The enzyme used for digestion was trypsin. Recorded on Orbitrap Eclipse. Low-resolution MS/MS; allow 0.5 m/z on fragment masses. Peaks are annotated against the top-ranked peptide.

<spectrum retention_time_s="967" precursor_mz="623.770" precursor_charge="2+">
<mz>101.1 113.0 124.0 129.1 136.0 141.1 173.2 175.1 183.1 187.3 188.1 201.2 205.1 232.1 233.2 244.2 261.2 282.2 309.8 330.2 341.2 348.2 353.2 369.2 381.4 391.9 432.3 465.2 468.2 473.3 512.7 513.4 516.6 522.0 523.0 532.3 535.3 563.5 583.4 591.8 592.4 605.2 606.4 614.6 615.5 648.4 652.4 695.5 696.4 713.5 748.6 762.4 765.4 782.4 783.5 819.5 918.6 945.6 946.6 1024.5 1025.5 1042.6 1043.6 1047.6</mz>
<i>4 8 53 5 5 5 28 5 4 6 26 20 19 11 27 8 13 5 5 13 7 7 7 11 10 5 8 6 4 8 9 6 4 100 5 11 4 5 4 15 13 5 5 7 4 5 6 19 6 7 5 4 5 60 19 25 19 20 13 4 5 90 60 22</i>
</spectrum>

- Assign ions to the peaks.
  {"y8(2+)": 522.0, "y8": 1042.6, "y8 isotope": 1043.6, "y6": 782.4, "y7": 945.6, "y6 isotope": 783.5, "b2": 205.1, "y5": 695.5, "y7 isotope": 946.6, "y3": 369.2, "y4": 532.3, "y2": 232.1, "y7(2+)": 473.3, "y5(2+)": 348.2, "b4": 465.2, "y5 isotope": 696.4, "y8-NH3": 1025.5, "y1": 175.1, "y6(2+)": 391.9, "y6-NH3": 765.4, "imm Y": 136.0, "y8-H2O": 1024.5}

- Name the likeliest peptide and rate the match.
  GM(ox)PYSYYHGR
Probability correct: 0.99
Competing matches: nothing close

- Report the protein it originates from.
  Ribosomal protein RPL21 (RPL21, A0A125YMU0), residues 51 to 60.

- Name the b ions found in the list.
  b2 and b4.

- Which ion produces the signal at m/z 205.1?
  m/z: 205.1 | Ion: b2 | Description: the first 2 residues (GM), charge 1+

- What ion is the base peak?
  m/z 522.0 is due to y8(2+), that is, the last 8 residues (PYSYYHGR), charge 2+.